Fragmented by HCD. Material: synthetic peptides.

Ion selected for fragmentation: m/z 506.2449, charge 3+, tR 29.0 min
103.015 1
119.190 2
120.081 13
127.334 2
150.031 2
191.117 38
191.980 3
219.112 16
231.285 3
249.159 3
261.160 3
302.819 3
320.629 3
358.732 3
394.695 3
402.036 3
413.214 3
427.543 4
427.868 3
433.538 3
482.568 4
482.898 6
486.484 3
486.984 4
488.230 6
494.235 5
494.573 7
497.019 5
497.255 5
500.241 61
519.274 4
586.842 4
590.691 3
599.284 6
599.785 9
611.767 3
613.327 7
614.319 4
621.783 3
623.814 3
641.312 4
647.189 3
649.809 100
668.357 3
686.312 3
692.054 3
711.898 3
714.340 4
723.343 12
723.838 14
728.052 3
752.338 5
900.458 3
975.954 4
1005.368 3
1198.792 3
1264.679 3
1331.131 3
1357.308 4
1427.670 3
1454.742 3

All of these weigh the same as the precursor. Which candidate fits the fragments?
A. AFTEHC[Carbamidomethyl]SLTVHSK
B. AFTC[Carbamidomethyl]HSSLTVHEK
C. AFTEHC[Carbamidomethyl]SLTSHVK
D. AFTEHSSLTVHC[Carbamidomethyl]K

B

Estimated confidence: 0.99
Matched peaks: 649.809 y11(2+); 500.241 p-H2O(3+); 191.117 a2; 219.112 b2; 723.838 y12(2+) isotope; 120.081 Imm-F; 723.343 y12(2+); 613.327 y5; 599.284 y10(2+); 519.274 y9(2+); 714.340 y12-H2O(2+); 433.538 y11(3+); 413.214 y3; 1427.670 y12-H2O